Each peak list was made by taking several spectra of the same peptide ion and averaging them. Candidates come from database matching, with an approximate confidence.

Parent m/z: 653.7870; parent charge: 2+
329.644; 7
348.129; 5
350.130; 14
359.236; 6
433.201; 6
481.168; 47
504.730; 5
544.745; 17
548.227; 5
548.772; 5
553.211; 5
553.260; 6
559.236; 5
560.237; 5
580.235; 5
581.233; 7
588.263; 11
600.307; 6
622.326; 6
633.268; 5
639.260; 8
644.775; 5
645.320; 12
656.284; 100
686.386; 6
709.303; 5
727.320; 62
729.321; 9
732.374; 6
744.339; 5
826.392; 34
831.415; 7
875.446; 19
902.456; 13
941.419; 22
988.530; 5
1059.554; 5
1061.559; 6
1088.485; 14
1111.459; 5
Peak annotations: 559.236 -> y4, 656.284 -> y5 +P, 727.320 -> y6 +A, 826.392 -> y7 +V, 941.419 -> y8 +D, 1088.485 -> y9 +F, 544.745 -> y9²⁺, 588.263 -> y10²⁺ +S, 481.168 -> b4, 580.235 -> b5 +V, 639.260 -> y5-NH3, 709.303 -> y6-H2O, 348.129 -> b3-H2O, 633.268 -> b6-H2O, 644.775 -> p-H2O²⁺, 350.130 -> internal SFD, 433.201 -> internal FDVA
Candidates, best first:
- MSFDVAPHSC(+57.02)R (confidence 99%)
Modified residues: carbamidomethylation on C10; Monoisotopic mass: 1305.5594 Da; Residues whose order the peaks leave open: H8-R11

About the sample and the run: Species: Zea mays. Fragmentation was carried out by CID.